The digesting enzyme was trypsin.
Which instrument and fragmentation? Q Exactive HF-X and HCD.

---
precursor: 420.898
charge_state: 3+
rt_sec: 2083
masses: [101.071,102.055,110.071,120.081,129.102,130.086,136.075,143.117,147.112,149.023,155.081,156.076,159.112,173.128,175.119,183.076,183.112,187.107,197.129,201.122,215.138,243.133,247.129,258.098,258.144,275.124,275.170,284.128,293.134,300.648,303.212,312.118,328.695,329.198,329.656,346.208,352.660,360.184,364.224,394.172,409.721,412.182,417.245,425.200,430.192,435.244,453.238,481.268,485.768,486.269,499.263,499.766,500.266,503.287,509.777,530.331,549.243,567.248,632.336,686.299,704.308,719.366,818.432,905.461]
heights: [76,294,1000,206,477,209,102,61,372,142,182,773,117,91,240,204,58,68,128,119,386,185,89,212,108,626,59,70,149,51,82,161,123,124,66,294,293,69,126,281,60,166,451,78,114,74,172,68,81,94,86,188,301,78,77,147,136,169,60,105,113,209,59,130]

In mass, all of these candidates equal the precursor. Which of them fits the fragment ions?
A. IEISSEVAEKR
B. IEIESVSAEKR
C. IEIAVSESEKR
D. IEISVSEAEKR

Select D (IEISVSEAEKR).

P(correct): 0.99
Fragment assignments:
215.14 a2
102.06 E immonium
175.12 y1
719.37 y6
243.13 b2
453.24 y8++
905.46 y8
486.27 y4-NH3
303.21 y2
503.29 y4
509.78 y9++
360.18 y6++
409.72 y7++
632.34 y5
818.43 y7